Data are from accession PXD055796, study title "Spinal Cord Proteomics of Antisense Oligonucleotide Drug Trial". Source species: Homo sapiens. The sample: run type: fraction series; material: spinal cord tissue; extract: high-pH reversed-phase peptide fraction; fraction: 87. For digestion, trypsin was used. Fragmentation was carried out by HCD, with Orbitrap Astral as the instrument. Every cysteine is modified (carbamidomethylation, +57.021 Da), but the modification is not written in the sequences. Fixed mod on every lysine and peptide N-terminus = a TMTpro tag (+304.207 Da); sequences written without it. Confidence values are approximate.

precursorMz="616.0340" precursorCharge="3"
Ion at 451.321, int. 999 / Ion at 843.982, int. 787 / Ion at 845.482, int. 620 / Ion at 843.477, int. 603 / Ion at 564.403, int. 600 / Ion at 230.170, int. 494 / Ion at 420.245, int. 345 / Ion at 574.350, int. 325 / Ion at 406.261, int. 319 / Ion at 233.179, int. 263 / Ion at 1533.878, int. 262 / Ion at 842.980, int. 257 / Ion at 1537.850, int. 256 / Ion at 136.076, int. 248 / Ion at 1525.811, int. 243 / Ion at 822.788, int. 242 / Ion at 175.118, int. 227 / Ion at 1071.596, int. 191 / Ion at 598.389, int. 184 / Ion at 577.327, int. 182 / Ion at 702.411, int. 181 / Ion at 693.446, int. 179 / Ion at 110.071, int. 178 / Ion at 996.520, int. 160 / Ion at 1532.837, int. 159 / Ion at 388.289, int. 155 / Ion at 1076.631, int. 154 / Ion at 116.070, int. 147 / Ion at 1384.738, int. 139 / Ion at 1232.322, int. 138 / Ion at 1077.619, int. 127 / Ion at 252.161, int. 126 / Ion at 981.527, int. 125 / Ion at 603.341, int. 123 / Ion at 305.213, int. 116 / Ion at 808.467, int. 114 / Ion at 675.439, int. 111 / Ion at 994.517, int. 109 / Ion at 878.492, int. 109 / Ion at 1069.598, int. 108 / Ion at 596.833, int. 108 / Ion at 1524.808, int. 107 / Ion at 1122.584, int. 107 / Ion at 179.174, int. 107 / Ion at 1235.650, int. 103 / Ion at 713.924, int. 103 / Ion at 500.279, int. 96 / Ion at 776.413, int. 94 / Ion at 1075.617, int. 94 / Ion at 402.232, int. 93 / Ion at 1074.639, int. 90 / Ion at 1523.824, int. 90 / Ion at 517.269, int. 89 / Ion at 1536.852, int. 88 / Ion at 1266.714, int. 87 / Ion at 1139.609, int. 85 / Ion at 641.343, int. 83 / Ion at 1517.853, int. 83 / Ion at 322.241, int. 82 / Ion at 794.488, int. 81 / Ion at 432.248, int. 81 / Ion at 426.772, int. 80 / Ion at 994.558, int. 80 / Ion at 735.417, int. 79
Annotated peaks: 305.213 is intact tag; 420.245 is b1+; 426.772 is b2++; 451.321 is y1+; 564.403 is y2+; 577.327 is b4++; 675.439 is y3-H2O+; 693.446 is y3+; 713.924 is y6++; 808.467 is y4+; 994.558 is y5+
Sequence: DKWDELK
Probability correct: 99%
Alternatives: n/a
Modified residues: only the fixed ones
Theoretical neutral mass: 1845.0818 Da
Share of listed intensity explained: 23%
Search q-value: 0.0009
From protein: Podocalyxin (PODXL, O00592)
Protein positions: 430-436
Neutral mass: 1845.080 Da